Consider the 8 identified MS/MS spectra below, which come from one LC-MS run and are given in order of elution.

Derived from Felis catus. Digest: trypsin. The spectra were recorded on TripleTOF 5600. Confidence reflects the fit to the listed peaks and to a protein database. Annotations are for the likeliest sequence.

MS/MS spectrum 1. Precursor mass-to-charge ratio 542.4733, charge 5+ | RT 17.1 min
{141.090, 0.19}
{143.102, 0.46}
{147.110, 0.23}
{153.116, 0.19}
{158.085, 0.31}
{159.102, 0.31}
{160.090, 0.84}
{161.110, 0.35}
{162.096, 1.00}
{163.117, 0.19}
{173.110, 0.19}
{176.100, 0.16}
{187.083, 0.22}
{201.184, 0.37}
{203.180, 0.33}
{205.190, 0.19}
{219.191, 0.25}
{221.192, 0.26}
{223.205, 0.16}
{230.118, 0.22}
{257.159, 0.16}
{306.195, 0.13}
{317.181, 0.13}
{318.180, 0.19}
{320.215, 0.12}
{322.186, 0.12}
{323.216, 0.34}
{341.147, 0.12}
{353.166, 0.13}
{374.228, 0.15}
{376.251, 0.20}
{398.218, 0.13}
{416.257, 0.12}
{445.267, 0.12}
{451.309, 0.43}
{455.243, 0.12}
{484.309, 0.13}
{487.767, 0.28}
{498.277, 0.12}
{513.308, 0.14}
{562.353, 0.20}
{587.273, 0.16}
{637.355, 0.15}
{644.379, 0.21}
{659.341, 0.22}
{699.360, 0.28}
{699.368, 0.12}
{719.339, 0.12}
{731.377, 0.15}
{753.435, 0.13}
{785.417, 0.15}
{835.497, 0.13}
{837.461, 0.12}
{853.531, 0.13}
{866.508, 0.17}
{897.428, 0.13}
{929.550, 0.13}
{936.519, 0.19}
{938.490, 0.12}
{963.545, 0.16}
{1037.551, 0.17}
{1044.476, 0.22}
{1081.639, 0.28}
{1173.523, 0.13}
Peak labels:
1044.476,b7
562.353,y2-17
376.251,b1
257.159,b2^2+
587.273,b8^2+
963.545,y6
513.308,b2
897.428,b6-18
1173.523,b8
699.368,b4
Proposed sequence: [iTRAQ8plex]-AHGESEEEIETQTPGETQK[iTRAQ8plex]
Estimated confidence: 90%
Mods: an iTRAQ 8-plex tag on the N-terminus and an iTRAQ 8-plex tag on K19
Mass error: -3.6 ppm
Taxon: Felis catus

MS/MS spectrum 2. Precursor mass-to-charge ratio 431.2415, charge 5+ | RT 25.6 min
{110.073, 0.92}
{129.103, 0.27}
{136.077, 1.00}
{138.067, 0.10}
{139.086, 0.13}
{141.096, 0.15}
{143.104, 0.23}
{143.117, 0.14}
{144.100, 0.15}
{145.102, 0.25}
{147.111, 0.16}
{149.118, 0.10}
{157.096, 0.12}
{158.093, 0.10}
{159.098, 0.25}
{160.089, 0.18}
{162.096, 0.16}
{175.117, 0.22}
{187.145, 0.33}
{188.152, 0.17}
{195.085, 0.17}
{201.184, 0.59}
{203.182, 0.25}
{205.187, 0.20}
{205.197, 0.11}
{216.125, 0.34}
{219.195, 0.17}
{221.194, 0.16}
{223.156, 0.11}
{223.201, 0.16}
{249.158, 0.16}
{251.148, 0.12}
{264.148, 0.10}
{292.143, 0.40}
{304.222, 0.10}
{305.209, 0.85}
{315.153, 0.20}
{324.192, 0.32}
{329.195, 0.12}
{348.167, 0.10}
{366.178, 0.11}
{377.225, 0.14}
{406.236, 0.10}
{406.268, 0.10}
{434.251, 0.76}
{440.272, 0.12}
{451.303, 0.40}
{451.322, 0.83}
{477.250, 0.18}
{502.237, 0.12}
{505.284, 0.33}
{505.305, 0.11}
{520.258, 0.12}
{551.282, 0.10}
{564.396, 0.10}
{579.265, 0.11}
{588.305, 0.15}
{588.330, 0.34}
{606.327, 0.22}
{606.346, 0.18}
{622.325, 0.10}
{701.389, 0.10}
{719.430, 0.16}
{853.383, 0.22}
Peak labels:
136.077,imm Y
110.073,imm H
305.209,intact tag
451.322,y1
434.251,b1
588.330,b3-18
505.284,b2
606.346,b3
719.430,b4
406.268,a1
564.396,y2
Proposed sequence: [iTRAQ8plex]-EATIPGHLNSYTIK[iTRAQ8plex]
Estimated confidence: 90%
Mods: an iTRAQ 8-plex tag on the N-terminus and an iTRAQ 8-plex tag on K14
Mass error: -20.3 ppm
Taxon: Felis catus

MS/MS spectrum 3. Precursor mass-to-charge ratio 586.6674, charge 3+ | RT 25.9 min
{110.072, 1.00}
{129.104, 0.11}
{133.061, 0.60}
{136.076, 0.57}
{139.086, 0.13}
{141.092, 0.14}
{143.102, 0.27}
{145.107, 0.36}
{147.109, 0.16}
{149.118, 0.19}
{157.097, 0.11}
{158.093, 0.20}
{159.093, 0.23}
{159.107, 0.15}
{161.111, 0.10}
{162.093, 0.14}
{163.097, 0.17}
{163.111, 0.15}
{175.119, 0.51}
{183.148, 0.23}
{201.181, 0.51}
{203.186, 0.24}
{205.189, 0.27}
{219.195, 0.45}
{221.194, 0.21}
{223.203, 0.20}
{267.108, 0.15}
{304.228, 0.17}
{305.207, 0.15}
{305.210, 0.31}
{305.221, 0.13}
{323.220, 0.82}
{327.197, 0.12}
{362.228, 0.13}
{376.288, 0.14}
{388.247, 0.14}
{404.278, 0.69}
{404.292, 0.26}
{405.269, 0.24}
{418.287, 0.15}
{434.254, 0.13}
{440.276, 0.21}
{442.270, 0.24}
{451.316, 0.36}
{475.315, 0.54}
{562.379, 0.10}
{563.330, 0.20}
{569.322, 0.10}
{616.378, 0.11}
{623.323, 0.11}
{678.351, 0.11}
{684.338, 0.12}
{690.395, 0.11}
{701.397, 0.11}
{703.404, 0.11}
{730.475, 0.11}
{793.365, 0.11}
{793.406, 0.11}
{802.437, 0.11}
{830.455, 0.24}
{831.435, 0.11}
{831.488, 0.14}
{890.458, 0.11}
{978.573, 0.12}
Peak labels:
110.072,imm H
175.119,y1
442.270,b1
158.093,y1-17
690.395,y6
Proposed sequence: [iTRAQ8plex]-HQTLQGVAFPISR
Estimated confidence: 90%
Mods: an iTRAQ 8-plex tag on the N-terminus
Mass error: -5.0 ppm
Taxon: Felis catus

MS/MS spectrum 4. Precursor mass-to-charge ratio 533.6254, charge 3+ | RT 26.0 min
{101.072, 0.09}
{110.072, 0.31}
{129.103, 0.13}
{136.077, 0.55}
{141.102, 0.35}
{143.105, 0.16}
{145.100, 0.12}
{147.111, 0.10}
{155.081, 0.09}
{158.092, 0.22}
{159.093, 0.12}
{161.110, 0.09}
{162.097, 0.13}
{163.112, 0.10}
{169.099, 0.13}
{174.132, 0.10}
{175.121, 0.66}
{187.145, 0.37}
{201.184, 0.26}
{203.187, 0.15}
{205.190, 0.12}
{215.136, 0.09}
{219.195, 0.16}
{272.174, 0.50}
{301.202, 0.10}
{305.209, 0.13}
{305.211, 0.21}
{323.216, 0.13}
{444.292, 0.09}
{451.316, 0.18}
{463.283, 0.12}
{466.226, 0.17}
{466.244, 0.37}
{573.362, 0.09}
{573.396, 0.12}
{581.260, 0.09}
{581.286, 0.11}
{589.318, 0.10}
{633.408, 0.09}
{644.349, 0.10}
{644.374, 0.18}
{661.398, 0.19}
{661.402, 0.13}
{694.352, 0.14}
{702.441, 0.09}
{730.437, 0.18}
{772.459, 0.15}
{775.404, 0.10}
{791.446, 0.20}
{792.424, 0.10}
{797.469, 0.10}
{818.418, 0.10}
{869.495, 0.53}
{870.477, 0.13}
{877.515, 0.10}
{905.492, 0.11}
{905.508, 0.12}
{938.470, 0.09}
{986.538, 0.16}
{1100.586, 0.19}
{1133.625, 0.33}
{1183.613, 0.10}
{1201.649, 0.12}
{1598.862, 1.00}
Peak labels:
1598.862,precursor
175.121,y1
136.077,imm Y
466.244,y3
1133.625,b7
158.092,y1-17
305.211,intact tag
661.398,b3
644.374,b3-17
694.352,y5
905.508,b5
792.424,b4
877.515,a5
775.404,b4-17
938.470,y7
581.260,y4
633.408,a3
101.072,imm Q
Proposed sequence: [iTRAQ8plex]-RAEMLLDQYR
Estimated confidence: 99%
Mods: an iTRAQ 8-plex tag on the N-terminus
Mass error: -0.6 ppm
Taxon: Felis catus

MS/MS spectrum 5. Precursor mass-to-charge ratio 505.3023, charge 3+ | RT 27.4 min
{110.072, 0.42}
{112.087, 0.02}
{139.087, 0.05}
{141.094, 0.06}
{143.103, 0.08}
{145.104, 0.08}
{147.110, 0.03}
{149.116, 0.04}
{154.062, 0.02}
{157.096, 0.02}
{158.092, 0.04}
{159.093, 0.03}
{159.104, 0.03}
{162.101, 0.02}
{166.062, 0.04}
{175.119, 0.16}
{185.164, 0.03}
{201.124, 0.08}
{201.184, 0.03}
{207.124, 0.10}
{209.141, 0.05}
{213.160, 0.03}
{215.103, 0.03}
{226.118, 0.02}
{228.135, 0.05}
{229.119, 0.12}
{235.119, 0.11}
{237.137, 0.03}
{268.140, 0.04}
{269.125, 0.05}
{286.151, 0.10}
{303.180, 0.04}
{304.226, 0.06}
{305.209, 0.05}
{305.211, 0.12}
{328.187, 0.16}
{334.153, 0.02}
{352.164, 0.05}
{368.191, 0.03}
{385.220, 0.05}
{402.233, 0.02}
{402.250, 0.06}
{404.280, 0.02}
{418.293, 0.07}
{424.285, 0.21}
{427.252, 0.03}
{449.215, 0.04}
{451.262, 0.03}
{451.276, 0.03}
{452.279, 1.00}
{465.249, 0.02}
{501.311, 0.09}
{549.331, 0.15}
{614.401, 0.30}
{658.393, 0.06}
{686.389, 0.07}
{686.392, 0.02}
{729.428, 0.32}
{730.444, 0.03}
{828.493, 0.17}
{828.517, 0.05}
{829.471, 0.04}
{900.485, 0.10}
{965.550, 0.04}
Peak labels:
452.279,b1
110.072,imm H
729.428,y6
614.401,y5
424.285,a1
828.493,y7
328.187,VDL internal
175.119,y1
549.331,b2
305.211,intact tag
229.119,DL internal
235.119,PH internal
207.124,PH-28 internal
900.485,b5
286.151,y2-17
501.311,y4
201.124,DL-28 internal
658.393,a3
402.250,y3
385.220,y3-17
352.164,HVD internal
228.135,VQ internal
209.141,HV-28 internal
449.215,PHVD internal
158.092,y1-17
965.550,y8
303.180,y2
215.103,VD internal
237.137,HV internal
213.160,LV internal
185.164,LV-28 internal
427.252,VDLV internal
686.392,b3
112.087,imm R-17
Proposed sequence: [iTRAQ8plex]-FPHVDLVVQR
Estimated confidence: 99%
Mods: an iTRAQ 8-plex tag on the N-terminus
Mass error: +8.7 ppm
Taxon: Felis catus

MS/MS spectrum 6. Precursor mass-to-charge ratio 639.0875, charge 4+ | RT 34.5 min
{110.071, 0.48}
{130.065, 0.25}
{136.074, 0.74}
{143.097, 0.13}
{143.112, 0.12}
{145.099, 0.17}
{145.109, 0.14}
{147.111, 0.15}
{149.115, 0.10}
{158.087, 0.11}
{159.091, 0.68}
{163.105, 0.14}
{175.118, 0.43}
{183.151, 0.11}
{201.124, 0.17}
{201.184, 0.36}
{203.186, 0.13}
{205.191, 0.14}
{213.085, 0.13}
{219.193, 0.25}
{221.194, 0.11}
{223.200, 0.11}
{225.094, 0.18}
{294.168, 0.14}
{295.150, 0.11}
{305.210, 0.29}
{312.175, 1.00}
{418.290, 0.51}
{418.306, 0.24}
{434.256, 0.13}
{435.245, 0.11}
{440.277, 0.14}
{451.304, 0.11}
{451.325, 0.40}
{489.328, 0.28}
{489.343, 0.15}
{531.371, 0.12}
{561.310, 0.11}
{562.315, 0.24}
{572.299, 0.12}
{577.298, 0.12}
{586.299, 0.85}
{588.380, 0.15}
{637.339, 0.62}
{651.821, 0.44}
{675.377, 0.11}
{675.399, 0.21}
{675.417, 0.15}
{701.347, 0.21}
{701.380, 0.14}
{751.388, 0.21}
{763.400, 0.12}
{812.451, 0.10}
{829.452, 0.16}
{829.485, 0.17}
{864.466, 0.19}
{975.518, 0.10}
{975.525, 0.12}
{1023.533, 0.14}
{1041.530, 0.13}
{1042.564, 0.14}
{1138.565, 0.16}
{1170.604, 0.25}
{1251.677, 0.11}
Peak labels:
136.074,imm Y
159.091,imm W
418.290,b1
110.071,imm H
451.325,y1
489.328,b2
829.485,b5
1138.565,y7
675.417,y3
588.380,y2
1251.677,y8
812.451,b5-17
975.518,y6
Proposed sequence: [iTRAQ8plex]-IAPDQWSSLLYGDQSHK[iTRAQ8plex]
Estimated confidence: 99%
Mods: an iTRAQ 8-plex tag on the N-terminus and an iTRAQ 8-plex tag on K17
Mass error: -10.8 ppm
Taxon: Felis catus

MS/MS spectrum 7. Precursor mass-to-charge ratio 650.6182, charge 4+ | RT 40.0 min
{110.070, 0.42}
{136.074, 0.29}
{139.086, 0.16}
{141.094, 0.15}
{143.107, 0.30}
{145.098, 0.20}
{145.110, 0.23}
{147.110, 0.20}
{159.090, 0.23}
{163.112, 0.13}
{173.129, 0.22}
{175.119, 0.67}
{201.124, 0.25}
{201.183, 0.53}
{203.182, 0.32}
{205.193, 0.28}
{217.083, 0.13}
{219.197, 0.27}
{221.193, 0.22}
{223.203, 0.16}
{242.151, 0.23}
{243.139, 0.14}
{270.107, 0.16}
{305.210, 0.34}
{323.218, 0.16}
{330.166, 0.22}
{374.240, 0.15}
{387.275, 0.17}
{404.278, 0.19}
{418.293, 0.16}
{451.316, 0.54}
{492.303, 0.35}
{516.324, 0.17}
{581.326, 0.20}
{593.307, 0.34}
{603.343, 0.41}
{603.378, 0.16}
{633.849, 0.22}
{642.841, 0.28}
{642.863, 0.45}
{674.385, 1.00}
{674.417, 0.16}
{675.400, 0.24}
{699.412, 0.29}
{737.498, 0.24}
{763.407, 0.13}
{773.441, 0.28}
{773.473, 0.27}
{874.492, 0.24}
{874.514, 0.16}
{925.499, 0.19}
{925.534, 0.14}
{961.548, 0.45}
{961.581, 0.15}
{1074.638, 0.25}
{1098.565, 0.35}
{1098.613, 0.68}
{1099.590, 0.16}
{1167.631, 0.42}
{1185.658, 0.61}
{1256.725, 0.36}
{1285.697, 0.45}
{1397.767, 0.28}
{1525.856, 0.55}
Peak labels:
674.385,y6
1098.613,b4
175.119,y1
1185.658,b5
1525.856,b8
642.863,b6^2+
961.548,y9
1167.631,b5-18
603.343,y5
492.303,b3^2+
699.412,b7^2+
1397.767,b7
773.441,y7
1074.638,y10
874.492,y8
633.849,b6-18^2+
330.166,SEL internal
387.275,y3
516.324,y4
Proposed sequence: [iTRAQ8plex]-K[iTRAQ8plex]MDDSVLQLSTVASELVR
Estimated confidence: 99%
Mods: an iTRAQ 8-plex tag on the N-terminus and an iTRAQ 8-plex tag on K1
Mass error: -2.9 ppm
Taxon: Felis catus

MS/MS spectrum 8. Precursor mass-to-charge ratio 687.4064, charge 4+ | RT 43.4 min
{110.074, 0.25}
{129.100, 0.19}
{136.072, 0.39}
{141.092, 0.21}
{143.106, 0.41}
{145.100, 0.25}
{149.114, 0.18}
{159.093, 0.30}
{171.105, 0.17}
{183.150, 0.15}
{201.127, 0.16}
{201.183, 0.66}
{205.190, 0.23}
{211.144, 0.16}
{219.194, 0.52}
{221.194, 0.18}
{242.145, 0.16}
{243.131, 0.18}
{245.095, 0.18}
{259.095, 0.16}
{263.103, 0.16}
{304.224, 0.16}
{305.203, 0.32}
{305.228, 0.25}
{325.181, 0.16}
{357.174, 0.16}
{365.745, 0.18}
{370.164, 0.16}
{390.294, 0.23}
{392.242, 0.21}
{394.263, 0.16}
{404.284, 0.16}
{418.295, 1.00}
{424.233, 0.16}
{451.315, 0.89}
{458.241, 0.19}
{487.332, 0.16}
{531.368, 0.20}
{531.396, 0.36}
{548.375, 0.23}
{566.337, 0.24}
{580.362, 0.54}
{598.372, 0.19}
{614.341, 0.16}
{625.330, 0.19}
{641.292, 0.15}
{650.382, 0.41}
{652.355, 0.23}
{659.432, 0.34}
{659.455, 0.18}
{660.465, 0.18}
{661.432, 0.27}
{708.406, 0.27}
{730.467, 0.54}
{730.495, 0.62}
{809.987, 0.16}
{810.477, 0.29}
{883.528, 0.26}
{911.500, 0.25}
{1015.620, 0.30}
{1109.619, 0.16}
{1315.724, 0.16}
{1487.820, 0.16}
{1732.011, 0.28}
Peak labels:
418.295,b1
451.315,y1
580.362,y2
730.467,b4
659.432,b3
1015.620,b7
159.093,imm W
1732.011,y12
708.406,y3
390.294,a1
531.368,b2
357.174,AVAD internal
Proposed sequence: [iTRAQ8plex]-LLQAVADLGWSRPTLIQEK[iTRAQ8plex]
Estimated confidence: 90%
Mods: an iTRAQ 8-plex tag on the N-terminus and an iTRAQ 8-plex tag on K19
Mass error: -1.4 ppm
Taxon: Felis catus